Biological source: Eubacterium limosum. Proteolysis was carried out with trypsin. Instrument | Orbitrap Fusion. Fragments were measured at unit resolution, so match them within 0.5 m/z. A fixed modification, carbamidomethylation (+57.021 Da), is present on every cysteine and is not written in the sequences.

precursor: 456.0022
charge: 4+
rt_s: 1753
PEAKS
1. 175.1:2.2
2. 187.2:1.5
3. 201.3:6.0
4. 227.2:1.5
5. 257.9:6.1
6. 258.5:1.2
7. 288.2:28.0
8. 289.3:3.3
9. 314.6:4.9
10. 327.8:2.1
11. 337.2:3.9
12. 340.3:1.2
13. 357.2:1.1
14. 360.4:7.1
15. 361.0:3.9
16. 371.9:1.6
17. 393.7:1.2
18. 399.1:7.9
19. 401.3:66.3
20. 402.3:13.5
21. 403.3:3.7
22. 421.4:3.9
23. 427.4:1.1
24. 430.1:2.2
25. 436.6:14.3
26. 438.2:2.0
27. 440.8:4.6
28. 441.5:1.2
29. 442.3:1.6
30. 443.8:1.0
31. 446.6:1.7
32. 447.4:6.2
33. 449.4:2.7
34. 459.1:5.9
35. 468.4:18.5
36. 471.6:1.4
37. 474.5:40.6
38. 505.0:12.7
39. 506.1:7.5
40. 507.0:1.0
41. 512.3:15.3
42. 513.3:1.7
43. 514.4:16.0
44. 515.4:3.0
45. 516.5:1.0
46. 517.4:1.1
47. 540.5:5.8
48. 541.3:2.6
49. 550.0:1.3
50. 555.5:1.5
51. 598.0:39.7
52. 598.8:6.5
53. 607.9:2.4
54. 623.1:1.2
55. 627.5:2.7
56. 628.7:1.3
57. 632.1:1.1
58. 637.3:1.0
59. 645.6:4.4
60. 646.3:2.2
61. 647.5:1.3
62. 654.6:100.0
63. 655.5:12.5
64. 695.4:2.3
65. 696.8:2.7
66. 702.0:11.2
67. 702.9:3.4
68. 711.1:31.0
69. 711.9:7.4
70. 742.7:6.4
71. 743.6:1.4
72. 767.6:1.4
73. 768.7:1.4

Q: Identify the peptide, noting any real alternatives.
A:
- KHEDEIQQADLLLIR	very high

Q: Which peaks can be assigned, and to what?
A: 654.6 b11^2, 401.3 y3, 474.5 b12^3, 598.0 b10^2, 711.1 b12^2, 288.2 y2, 514.4 y4, 512.3 b13^3, 436.6 b11^3, 402.3 y3 iso1, 505.0 b8^2, 702.0 b12-H2O^2, 440.8 b7^2, 515.4 y4 iso1, 627.5 y5, 175.1 y1, 628.7 y5 iso1

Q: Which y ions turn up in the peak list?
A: y1, y2, y3, y4 and y5.

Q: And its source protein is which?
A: Cyclase (B2M23_15060, A0AAC9W3K7), residues 97 to 111; it is shared, with other genes numbering 1.

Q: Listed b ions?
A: b7, b8, b10, b11, b12 and b13.